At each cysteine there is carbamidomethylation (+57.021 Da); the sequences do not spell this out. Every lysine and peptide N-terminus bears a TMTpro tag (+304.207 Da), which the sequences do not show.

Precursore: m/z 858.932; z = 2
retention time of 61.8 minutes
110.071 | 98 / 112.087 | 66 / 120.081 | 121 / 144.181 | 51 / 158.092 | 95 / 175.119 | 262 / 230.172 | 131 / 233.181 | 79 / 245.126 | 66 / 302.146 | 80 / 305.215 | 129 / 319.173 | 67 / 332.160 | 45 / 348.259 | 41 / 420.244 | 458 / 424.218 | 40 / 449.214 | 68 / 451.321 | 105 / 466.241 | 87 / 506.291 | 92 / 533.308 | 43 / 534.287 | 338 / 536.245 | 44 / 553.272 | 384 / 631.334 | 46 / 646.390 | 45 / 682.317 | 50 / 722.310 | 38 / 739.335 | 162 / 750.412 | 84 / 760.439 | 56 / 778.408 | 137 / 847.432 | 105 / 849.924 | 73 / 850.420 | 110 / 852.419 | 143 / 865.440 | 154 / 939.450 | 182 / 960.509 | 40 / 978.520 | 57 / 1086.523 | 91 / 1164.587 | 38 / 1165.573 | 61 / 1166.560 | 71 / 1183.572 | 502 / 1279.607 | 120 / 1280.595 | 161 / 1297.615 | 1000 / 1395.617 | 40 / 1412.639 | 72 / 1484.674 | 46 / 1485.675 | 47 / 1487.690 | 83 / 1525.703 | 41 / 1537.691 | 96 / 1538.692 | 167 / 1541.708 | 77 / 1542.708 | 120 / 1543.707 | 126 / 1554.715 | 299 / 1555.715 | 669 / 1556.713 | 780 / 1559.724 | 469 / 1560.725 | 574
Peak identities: 1297.62 = y12+ | 1183.57 = y11+ | 420.24 = b1+ | 553.27 = y5+ | 534.29 = b2+ | 175.12 = y1+ | 939.45 = y9+ | 739.34 = y7+ | 1280.60 = y12-NH3+ | 865.44 = b5+ | 852.42 = y8+ | 778.41 = b4+ | 305.22 = tag ion | 120.08 = imm. F | 1279.61 = y12-H2O+ | 850.42 = parent-NH3++ | 847.43 = b5-H2O+ | 158.09 = y1-NH3+ | 506.29 = a2+ | 1086.52 = y10+ | 466.24 = y4+ | 750.41 = a4+ | 302.15 = y3-NH3+ | 849.92 = parent-H2O++ | 1166.56 = y11-NH3+ | 449.21 = y4-NH3+ | 319.17 = y3+ | 112.09 = imm. R-NH3 | 245.13 = y2-NH3+ | 1165.57 = y11-H2O+ | 978.52 = b6+ | 682.32 = y6+ | 631.33 = b3+ | 332.16 = PFS internal | 536.25 = y5-NH3+ | 1525.70 = b12-NH3+ | 960.51 = b6-H2O+ | 722.31 = y7-NH3+ | 1164.59 = b8+
Peptide: DNPFSLGESFGSR
Conf.: 99%
Modifications: only the fixed ones | Elemental formula: C69[13C]7H114N18[15N]2O25 | Monoisotopic mass: 1715.8440 Da | Intensity explained: 57% | Cleavages seen: 11 of 12 | From protein: ADP-ribosylation factor GTPase-activating protein 2 (ARFGAP2, Q8N6H7) | Location: 360-372 | Protein's organism: Homo sapiens

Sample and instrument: Derived from Homo sapiens. Recorded for this sample: material: cells. The digestion used trypsin. Fragmentation = HCD.